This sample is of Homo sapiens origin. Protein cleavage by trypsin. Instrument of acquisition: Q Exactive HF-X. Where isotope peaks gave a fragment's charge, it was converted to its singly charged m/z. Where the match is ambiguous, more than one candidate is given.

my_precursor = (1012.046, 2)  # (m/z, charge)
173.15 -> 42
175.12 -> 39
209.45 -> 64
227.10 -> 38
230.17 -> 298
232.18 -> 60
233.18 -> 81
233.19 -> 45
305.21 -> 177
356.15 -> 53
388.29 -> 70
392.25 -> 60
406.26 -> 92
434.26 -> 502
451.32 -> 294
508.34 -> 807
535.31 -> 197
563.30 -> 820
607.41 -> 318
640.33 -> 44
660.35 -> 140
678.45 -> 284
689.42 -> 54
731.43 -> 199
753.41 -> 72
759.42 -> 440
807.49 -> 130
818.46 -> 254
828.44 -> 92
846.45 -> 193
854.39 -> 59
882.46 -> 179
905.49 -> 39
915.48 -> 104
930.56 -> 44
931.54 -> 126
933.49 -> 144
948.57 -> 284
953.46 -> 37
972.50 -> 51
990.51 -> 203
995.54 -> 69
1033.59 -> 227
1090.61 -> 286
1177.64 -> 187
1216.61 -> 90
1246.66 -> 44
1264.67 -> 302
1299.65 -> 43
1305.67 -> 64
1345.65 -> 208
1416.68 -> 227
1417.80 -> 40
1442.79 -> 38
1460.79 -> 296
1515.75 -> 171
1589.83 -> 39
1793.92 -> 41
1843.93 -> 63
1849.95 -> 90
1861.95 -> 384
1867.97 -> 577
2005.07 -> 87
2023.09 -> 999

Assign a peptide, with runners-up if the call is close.
[+304.2071]-EEPVSSGPEEAVGK[+304.2071]
Confidence: secure

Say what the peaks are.
227.10	int(EP)
305.21	intact tag
356.15	int(PEE)
406.26	a1
434.26	b1
451.32	y1
508.34	y2
535.31	a2
563.30	b2
607.41	y3
660.35	b3
678.45	y4
731.43	a4
759.42	b4
807.49	y5
818.46	a5
828.44	b5-H2O
846.45	b5
905.49	a6
915.48	b6-H2O
933.49	b6
972.50	b7-H2O
990.51	b7
1033.59	y7
1090.61	y8
1177.64	y9
1216.61	b9
1246.66	y10-H2O
1264.67	y10
1345.65	b10
1416.68	b11
1442.79	y12-H2O
1460.79	y12
1515.75	b12
1589.83	y13
2023.09	precursor

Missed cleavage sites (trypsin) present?
None were missed.